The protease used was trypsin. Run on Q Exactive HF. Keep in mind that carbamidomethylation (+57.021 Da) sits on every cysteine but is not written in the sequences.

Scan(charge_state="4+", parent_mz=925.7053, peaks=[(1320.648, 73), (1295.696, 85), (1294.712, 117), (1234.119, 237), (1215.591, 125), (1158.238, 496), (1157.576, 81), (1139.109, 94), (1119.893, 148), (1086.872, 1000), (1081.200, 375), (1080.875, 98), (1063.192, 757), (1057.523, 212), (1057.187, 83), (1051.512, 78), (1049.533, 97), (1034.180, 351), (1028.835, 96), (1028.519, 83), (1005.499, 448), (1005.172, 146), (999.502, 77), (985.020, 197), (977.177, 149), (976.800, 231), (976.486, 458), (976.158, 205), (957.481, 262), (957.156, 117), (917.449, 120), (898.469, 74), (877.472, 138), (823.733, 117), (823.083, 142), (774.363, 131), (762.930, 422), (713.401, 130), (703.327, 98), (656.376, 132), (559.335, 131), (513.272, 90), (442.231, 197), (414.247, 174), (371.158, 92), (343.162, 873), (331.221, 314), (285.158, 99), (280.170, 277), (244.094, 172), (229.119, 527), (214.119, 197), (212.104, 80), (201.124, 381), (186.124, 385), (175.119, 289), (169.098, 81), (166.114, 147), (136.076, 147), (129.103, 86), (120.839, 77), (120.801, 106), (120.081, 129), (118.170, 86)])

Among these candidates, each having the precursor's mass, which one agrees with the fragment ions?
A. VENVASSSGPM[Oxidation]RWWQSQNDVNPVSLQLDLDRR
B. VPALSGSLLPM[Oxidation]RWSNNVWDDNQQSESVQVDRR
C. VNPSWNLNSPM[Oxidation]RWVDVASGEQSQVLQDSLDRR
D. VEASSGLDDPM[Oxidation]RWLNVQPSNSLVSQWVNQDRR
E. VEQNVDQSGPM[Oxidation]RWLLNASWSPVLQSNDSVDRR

A = VENVASSSGPM[Oxidation]RWWQSQNDVNPVSLQLDLDRR.

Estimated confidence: secure, 98%
Annotation: {"y2^2": 166.114, "y1": 175.119, "int(NV-CO)": 186.124, "a2": 201.124, "int(NP)": 212.104, "int(NV)": 214.119, "b2": 229.119, "int(EN)": 244.094, "y4^2": 280.170, "int(NVA)": 285.158, "y2": 331.221, "b3": 343.162, "b4": 442.231, "b5": 513.272, "y4": 559.335, "y11^2": 656.376, "y12^2": 713.401, "y13^2": 762.930, "b8": 774.363, "y20^3": 823.733, "y15^2": 877.472, "y7-NH3": 898.469, "y23^3": 957.156, "y24^3": 976.158, "y17-NH3^2": 976.486, "y17^2": 985.020, "y25^3": 1005.172, "y25^3 isotope": 1005.499, "y26^3": 1034.180, "y27^3": 1063.192, "y28^3": 1086.872, "y29^3": 1119.893, "y11-NH3": 1294.712}